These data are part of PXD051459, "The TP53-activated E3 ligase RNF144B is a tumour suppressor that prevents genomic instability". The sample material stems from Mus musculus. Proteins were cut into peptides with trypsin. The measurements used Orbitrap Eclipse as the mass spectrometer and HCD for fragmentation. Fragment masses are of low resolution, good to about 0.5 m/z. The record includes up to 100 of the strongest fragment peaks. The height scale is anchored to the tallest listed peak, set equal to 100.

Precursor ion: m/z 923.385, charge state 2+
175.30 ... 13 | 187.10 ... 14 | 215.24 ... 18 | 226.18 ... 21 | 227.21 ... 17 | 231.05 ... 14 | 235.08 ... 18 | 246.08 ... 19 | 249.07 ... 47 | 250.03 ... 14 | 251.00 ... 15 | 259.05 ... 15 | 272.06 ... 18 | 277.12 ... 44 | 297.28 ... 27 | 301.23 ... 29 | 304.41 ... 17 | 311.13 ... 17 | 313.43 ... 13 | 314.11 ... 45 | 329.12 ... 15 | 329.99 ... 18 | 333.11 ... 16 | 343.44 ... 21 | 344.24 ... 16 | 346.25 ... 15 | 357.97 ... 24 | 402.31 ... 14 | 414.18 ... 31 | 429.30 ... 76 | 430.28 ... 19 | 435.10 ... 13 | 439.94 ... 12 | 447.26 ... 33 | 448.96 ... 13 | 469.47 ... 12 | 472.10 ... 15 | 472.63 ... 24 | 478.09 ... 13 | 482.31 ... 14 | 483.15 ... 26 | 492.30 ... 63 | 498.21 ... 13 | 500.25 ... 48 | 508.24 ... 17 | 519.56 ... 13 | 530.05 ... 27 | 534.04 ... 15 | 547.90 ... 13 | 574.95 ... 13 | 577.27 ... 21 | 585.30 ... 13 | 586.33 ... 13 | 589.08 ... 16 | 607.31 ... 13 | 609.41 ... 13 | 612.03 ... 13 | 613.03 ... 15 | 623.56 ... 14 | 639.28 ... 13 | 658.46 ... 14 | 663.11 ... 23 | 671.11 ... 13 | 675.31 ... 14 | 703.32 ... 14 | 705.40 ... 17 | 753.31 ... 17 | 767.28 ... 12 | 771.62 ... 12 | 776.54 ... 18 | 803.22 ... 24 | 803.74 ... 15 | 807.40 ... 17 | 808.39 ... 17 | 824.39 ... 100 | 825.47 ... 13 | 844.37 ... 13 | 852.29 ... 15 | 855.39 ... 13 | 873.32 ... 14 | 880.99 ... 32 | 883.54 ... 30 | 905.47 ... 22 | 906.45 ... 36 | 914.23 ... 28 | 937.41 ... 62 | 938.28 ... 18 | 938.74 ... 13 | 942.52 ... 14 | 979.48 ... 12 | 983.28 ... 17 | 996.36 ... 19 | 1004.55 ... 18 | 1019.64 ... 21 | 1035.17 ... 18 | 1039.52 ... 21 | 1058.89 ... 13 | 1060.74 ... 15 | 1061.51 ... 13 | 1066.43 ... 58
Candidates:
* EFVDGMTELGC[+57.0215]DSTER (prob. 0.99)
PTMs: carbamidomethylation on C11 | Theoretical neutral mass: 1844.7557 Da | Share of listed intensity explained: 21% | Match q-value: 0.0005 | Protein match: DCN1-like protein 2 (Dcun1d2, Q8BZJ7) | Location: 121-136 | Organism: Mus musculus | Observed mass: 1844.755 Da | Order not fixed by the main ion series: E1-F2, V3-T7, S13-R16
Fragment annotation:
- 249.07: a2
- 259.05: b2-H2O
- 277.12: b2
- 492.30: y4
- 607.31: y5
- 767.28: y6
- 824.39: y7
- 825.47: y7 M+1
- 937.41: y8
- 938.28: y8 M+1
- 1066.43: y9